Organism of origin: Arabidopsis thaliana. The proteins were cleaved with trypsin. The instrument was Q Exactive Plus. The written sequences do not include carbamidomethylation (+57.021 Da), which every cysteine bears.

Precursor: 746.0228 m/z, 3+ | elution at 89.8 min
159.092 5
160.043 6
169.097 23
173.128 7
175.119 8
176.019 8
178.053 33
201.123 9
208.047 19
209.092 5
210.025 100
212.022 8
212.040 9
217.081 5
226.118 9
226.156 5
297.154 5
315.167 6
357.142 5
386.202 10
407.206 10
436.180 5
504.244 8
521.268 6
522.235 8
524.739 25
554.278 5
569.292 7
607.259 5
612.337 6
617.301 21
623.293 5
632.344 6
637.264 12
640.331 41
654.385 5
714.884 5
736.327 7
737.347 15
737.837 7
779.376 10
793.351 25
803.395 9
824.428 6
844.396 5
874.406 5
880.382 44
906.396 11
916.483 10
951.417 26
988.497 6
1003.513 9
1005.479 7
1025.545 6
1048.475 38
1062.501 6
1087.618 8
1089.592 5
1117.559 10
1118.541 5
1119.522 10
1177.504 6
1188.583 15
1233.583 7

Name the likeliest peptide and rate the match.
ISNAYPKDVEAPASGVDDMTR 99%

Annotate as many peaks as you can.
- 173.128: a2
- 175.119: y1
- 201.123: b2
- 297.154: b3-H2O
- 315.167: b3
- 386.202: b4
- 407.206: y3
- 436.180: int(SNAY)
- 504.244: int(YPKD)
- 522.235: y4
- 524.739: y10^2
- 569.292: int(PKDVE)
- 637.264: y5
- 640.331: int(PKDVEA)
- 736.327: y6
- 793.351: y7
- 844.396: y16^2
- 880.382: y8
- 951.417: y9
- 988.497: b9
- 1048.475: y10
- 1117.559: b10
- 1119.522: y11
- 1188.583: b11

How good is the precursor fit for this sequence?
Referenced to the computed m/z of 746.0232, the error is -0.5 ppm.

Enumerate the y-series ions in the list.
y1, y3, y4, y5, y6, y7, y8, y9, y10, y11 and y16.

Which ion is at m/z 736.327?
m/z 736.327 is due to y6, that is, the last 6 residues (VDDMTR), charge 1+.